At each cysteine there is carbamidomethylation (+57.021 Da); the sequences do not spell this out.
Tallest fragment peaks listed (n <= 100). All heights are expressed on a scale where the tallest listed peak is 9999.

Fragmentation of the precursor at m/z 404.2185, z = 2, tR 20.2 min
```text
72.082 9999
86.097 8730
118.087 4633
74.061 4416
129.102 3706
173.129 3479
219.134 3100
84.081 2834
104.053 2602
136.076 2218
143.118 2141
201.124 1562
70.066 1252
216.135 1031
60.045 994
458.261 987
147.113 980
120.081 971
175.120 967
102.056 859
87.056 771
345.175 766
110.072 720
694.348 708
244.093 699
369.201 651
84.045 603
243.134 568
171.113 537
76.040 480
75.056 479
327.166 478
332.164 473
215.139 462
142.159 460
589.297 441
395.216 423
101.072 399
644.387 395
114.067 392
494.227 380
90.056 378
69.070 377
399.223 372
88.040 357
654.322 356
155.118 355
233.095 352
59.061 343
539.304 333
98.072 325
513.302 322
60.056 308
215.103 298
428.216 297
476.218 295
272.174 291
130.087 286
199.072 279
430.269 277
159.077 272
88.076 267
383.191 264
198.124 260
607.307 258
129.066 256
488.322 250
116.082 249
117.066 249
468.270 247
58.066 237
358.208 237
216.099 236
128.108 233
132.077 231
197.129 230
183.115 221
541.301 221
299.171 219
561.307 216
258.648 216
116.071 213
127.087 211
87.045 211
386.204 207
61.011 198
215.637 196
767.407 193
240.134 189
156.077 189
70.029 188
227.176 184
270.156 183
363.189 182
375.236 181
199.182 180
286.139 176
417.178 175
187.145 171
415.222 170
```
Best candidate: SKEIMTV
Match probability: 0.95
PTMs: none
Monoisotopic mass: 806.4208 Da
Precursor mass error: +2.0 ppm
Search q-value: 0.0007
Source protein: Ribosome-recycling factor (frr, B0MD60)
Species: Anaerostipes caccae
Residues the ladder does not order: S1-K2
Assignments:
60.05	a1
72.08	V immonium
74.06	T immonium
84.05	E-H2O immonium
84.08	K-NH3 immonium
86.10	L/I immonium
102.06	E immonium
104.05	M immonium
118.09	y1
198.12	b2-H2O
201.12	y2-H2O
215.14	EI-CO internal
216.14	b2
219.13	y2
233.10	MT internal
243.13	EI internal
327.17	b3-H2O
332.16	y3-H2O
345.18	b3
395.22	prec-H2O++
430.27	a4
458.26	b4
561.31	a5
589.30	b5

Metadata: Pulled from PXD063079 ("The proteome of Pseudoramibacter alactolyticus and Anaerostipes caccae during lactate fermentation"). Species listed for the study: Anaerostipes caccae and Pseudoramibacter alactolyticus. The sample: material: cells; time: mid-exponential phase. The protein sample was treated with trypsin for digestion. Setup: Q Exactive, HCD.